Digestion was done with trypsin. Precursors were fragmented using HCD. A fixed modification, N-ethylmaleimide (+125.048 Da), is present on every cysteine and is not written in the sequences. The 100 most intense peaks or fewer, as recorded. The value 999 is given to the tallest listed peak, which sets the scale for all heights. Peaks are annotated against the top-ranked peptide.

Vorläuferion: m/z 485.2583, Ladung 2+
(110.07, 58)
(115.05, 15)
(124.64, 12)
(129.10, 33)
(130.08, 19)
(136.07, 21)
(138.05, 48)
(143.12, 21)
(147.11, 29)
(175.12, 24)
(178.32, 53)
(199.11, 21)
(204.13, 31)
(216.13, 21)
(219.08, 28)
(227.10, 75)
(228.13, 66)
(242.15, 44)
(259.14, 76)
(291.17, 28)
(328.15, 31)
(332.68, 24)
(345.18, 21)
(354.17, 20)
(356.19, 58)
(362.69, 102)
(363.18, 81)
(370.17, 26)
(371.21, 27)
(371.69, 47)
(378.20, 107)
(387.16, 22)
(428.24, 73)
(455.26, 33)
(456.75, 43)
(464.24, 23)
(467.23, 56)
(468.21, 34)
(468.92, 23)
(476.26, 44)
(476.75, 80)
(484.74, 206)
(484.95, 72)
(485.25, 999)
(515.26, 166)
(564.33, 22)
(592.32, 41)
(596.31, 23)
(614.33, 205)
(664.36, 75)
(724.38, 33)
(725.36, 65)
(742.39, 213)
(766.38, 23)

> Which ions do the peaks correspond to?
[(110.07, "H immonium"), (115.05, "b2"), (129.10, "y1-H2O"), (130.08, "y1-NH3"), (147.11, "y1"), (204.13, "y2"), (228.13, "b3"), (242.15, "internal-IQ"), (291.17, "y3"), (356.19, "b4"), (362.69, "y7-H2O²⁺"), (363.18, "y7-NH3²⁺"), (371.69, "y7²⁺"), (378.20, "y4"), (428.24, "y8²⁺"), (455.26, "b5"), (456.75, "y9²⁺"), (476.26, "prec-H2O²⁺"), (476.75, "prec-NH3²⁺"), (515.26, "y5"), (592.32, "b6"), (596.31, "y6-H2O"), (614.33, "y6"), (724.38, "y7-H2O"), (725.36, "y7-NH3"), (742.39, "y7"), (766.38, "b8")]

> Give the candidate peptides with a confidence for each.
GGIQVHSSGK
Reliability: 99%
Other possibilities: none close

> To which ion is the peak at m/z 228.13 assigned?
m/z 228.13 is assigned as b3, that is, the first 3 residues (GGI), charge 1+.

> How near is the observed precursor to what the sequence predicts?
The calculated m/z is 485.2592, so the error is -2.0 ppm.

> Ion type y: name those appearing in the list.
y1, y2, y3, y4, y5, y6, y7, y8 and y9.